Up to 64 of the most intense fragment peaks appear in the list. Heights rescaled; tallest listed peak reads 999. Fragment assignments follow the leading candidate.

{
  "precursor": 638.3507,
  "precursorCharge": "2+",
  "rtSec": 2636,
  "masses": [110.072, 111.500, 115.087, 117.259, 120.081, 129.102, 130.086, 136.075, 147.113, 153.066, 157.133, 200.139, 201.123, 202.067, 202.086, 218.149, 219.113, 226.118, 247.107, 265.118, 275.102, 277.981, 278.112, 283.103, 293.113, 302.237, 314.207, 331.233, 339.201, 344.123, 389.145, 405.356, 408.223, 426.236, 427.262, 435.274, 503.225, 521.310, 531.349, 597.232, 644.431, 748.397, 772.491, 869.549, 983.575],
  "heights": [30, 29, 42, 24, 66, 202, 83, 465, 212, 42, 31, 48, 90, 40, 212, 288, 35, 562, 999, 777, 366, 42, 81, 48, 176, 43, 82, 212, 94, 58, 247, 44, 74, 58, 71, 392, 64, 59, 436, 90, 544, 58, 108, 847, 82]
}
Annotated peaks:
* 147.113 = y1
* 218.149 = y2
* 331.233 = y3
* 531.349 = y5
* 644.431 = y6
* 772.491 = y7
* 869.549 = y8
* 435.274 = y8^2
* 293.113 = b2
* 129.102 = y1-H2O
* 130.086 = y1-NH3
* 200.139 = y2-H2O
* 201.123 = y2-NH3
* 314.207 = y3-NH3
* 275.102 = b2-H2O
* 389.145 = b3-H2O
* 265.118 = a2
* 226.118 = PQ internal
* 278.112 = YN internal
* 339.201 = PQL internal
* 426.236 = PQLS internal
* 503.225 = YNPQ internal
* 136.075 = Y immonium
Peptide candidates:
  EYNPQLSLLAK, 99%
Modifications: none
Chemical formula: C58H94N14O18
Explained intensity: 74%
Protein match: Mothers against decapentaplegic homolog 9 (SMAD9, O15198)
Location: 149-159
Protein's organism: Homo sapiens

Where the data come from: The sample originates from Homo sapiens. Ion dissociation was performed by HCD.